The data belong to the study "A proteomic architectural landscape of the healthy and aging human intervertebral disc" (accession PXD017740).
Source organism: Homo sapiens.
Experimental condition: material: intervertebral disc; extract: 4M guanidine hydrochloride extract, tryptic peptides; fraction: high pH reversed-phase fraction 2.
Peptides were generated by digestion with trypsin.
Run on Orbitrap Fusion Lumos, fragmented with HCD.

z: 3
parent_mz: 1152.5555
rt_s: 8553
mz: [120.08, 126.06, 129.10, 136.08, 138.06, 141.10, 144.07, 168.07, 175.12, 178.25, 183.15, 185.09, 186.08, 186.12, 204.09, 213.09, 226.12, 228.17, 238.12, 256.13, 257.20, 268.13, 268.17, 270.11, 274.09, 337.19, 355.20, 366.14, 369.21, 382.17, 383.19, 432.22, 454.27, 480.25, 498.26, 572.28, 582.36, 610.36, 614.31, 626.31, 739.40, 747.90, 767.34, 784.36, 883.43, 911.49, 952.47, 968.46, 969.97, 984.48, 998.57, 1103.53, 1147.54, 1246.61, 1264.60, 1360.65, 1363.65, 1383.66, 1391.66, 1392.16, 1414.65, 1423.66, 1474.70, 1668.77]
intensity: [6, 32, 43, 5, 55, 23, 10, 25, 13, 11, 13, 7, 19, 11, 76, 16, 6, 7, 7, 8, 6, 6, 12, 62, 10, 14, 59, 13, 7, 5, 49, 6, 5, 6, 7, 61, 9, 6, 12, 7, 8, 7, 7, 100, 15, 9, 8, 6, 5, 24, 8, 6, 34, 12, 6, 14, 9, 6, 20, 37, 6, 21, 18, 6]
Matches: {"KVPDGLPSALEQLYM[Oxidation]EH[Carbamidomethyl]NNVYTVPDSYFR": 0.30, "KVPDGLP[Oxidation]SALEQLYMEH[Carbamidomethyl]NNVYTVPDSYFR": 0.05, "something else": 0.65}
The site of the modification is ambiguous.
Neutral mass: 3454.645 Da
Marked peaks for the first candidate:
m/z 120.08: imm. F
m/z 136.08: imm. Y
m/z 175.12: y1+
m/z 228.17: b2+
m/z 238.12: internal PSA-H2O
m/z 256.13: internal PSA
m/z 268.17: internal GLP
m/z 270.11: internal PDG
m/z 355.20: internal GLPS
m/z 369.21: internal LPSA
m/z 383.19: internal PDGL
m/z 480.25: b5-NH3+
m/z 498.26: internal PSALE
m/z 572.28: y4+
m/z 626.31: internal PSALEQ
m/z 747.90: b14-NH3++
m/z 767.34: y6-NH3+
m/z 784.36: y6+
m/z 883.43: y7+
m/z 984.48: y8+
m/z 1147.54: y9+
m/z 1246.61: y10+
m/z 1360.65: y11+
m/z 1391.66: y23-CH4SO++
m/z 1392.16: y23-CH4SO++ M+1
m/z 1414.65: y23-H2O++
m/z 1423.66: y23++
m/z 1474.70: y12+
m/z 1668.77: y13+